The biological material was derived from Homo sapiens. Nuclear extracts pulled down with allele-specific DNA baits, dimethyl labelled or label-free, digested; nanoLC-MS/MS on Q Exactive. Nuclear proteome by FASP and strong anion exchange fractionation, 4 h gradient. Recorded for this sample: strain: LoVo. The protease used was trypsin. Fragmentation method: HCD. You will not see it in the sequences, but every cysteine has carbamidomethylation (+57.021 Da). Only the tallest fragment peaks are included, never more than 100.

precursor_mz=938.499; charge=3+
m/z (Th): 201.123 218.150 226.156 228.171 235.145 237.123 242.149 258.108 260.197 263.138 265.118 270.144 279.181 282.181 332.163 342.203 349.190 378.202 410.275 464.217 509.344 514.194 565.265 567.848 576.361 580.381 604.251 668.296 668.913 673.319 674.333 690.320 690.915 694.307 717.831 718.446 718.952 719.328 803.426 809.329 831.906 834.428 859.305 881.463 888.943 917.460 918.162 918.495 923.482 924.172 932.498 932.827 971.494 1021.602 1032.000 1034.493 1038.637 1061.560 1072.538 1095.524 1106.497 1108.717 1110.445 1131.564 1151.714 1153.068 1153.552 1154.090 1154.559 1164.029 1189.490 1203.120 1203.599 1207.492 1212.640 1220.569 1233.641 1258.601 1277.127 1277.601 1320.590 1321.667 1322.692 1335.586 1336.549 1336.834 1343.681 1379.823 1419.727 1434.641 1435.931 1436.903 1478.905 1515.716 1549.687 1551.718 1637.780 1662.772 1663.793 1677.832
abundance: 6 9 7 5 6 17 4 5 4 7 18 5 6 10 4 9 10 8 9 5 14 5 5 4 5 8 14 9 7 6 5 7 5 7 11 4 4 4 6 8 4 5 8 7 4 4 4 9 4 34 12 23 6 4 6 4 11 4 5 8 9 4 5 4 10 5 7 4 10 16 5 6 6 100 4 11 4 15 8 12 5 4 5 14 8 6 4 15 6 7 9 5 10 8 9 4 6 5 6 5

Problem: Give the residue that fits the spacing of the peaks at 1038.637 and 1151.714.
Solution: The spacing of 113.077 matches leucine or isoleucine (L/I), whose residue mass is 113.084.

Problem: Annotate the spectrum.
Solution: 218.15 [y2 +AK]; 349.19 [y3 +M]; 464.22 [y4 +D]; 565.27 [y5 +T]; 694.31 [y6 +E]; 809.33 [y7 +D]; 1110.45 [y9 +WD]; 1207.49 [y10 +P]; 604.25 [y10^2]; 1335.59 [y11 +K]; 668.30 [y11^2]; 717.83 [y12^2 +V]; 1549.69 [y13 +D]; 1662.77 [y14 +L]; 1032.00 [y18^2]; 1153.07 [y20^2 +AK[Carbamyl]]; 226.16 [b2 +KP]; 410.28 [b4 +AL]; 509.34 [b5 +V]; 580.38 [b6 +A]; 1038.64 [b10]; 1151.71 [b11 +L]; 576.36 [b11^2]; 1379.82 [b13 +LD]; 1478.91 [b14 +V]; 201.12 [y2-NH3]; 332.16 [y3-NH3]; 1189.49 [y10-H2O]; 279.18 [b3-H2O]; 282.18 [b6-NH3^2]; 1021.60 [b10-NH3]; 567.85 [b11-NH3^2]; 932.50 [precursor-H2O^3]; 932.83 [precursor-NH3^3]; 228.17 [internal-VK]; 342.20 [internal-LLD]; 514.19 [internal-PWDD]

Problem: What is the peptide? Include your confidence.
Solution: KPALVAK[Carbamyl]SSILLDVKPWDDETDMAK (very likely)

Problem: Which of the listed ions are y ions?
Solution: y2, y3, y4, y5, y6, y7, y9, y10, y11, y12, y13, y14, y18 and y20.